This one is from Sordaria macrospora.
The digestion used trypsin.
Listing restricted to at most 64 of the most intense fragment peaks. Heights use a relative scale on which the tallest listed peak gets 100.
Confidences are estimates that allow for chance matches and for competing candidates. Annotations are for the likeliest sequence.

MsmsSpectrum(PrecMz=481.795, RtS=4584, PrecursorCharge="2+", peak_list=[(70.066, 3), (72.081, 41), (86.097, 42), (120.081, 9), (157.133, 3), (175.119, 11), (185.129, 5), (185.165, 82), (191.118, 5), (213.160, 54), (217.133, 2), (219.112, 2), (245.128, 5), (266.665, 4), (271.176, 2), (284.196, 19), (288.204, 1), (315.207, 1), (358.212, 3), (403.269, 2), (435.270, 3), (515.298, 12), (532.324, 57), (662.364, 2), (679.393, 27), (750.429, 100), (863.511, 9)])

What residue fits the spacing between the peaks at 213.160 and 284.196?
Delta = 71.036; match: alanine (A) (residue mass 71.037).

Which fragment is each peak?
y1 +R at 175.119 | y2 +L at 288.204 | y3 +F at 435.270 | y4 +P at 532.324 | y4^2 at 266.665 | y5 +F at 679.393 | y6 +A at 750.429 | y7 +L at 863.511 | b2 +VL at 213.160 | b3 +A at 284.196 | y2-NH3 at 271.176 | y4-NH3 at 515.298 | y5-NH3 at 662.364 | a2 at 185.165 | int. LA-CO at 157.133 | int. LA at 185.129 | int. AF-CO at 191.118 | int. FP-CO at 217.133 | int. AF at 219.112 | int. FP at 245.128 | int. PFL at 358.212 | immonium P at 70.066 | immonium V at 72.081 | immonium L/I at 86.097 | immonium F at 120.081

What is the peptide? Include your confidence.
* VLAFPFLR, probability 99%

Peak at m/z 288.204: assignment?
Identity of m/z 288.204: y2 - the last 2 residues (LR), charge 1+.